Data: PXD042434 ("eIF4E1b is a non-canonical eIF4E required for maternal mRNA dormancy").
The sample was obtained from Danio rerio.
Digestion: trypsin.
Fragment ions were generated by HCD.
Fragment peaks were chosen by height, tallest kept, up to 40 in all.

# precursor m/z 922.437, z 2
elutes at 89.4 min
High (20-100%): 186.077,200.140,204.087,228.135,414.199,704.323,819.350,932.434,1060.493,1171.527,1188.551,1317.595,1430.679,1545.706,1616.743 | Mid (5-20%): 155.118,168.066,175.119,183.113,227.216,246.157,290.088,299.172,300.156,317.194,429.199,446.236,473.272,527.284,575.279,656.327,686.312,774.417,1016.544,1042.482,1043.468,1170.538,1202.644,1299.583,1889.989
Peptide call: NIADLEQQLDEEEAAR, secure, 99%
Modified residues: none
Elemental formula: C75H122N22O32
Calculated mass: 1842.8595 Da
Bond coverage: 14 of 15
Source protein: Myosin-9 isoform X1 (myh9b, A0AC58J082)
Observed mass: 1842.859 Da
Specificity: one end was not made by the enzyme
Order not fixed by the main ion series: N1-I2
Fragment matches: 175.119 = y1 +R, 246.157 = y2 +A, 317.194 = y3 +A, 446.236 = y4 +E, 575.279 = y5 +E, 704.323 = y6 +E, 819.350 = y7 +D, 932.434 = y8 +L, 1060.493 = y9 +Q, 1188.551 = y10 +Q, 1317.595 = y11 +E, 1430.679 = y12 +L, 1545.706 = y13 +D, 1616.743 = y14 +A, 228.135 = b2 +NI, 299.172 = b3 +A, 414.199 = b4 +D, 527.284 = b5 +L, 656.327 = b6 +E, 686.312 = y6-H2O, 1042.482 = y9-H2O, 1043.468 = y9-NH3, 1170.538 = y10-H2O, 1171.527 = y10-NH3, 1299.583 = y11-H2O, 200.140 = a2, 300.156 = internal-IAD, 429.199 = internal-ADLE